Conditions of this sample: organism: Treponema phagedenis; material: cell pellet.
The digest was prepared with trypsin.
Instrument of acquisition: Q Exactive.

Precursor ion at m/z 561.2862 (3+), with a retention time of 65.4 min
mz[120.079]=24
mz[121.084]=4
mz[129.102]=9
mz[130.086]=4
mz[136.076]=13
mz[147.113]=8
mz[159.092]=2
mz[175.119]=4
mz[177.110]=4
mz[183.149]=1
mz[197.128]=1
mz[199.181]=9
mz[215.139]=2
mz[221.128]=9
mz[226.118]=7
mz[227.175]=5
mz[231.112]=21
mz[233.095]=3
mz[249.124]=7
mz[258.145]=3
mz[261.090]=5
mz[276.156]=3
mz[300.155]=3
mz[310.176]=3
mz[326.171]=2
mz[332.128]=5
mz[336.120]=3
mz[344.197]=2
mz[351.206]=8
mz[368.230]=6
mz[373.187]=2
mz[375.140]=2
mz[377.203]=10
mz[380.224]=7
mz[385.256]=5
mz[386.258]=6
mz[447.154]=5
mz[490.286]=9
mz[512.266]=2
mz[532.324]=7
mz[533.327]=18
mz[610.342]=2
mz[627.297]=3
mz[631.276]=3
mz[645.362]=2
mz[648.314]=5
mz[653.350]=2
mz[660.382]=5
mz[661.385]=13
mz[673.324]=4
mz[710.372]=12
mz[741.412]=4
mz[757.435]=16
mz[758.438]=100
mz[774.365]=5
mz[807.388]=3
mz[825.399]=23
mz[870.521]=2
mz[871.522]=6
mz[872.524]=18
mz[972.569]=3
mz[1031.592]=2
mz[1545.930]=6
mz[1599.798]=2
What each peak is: y1 +K = 147.113; y2 +E = 276.156; y3 +T = 377.203; y4 +L = 490.286; y5 +Y = 653.350; y6 +G = 710.372; y7 +D = 825.399; b2 +LI = 227.175; b6 = 673.324; y1-H2O = 129.102; y1-NH3 = 130.086; y2-H2O = 258.145; y7-H2O = 807.388; a2 = 199.181; DAL internal = 300.155; MEA internal = 332.128; DGY internal = 336.120; MEAD internal = 447.154; Y immonium = 136.076
Interpretation: LIMEADALDGYLTEK
Conf.: very high
Modifications: none
Precursor error: +5.2 ppm
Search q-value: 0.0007
Source protein: Uracil phosphoribosyltransferase (upp, A0A0B7GS01)
Position in protein: 8-22
Neutral mass: 1680.837 Da
Probably co-isolated: FTLPQFPLR [z=2] - y1 = 175.119; b2 = 249.124; y3 = 385.256; y4 = 532.324; y5 = 660.382; y6 = 757.435; y7 = 870.521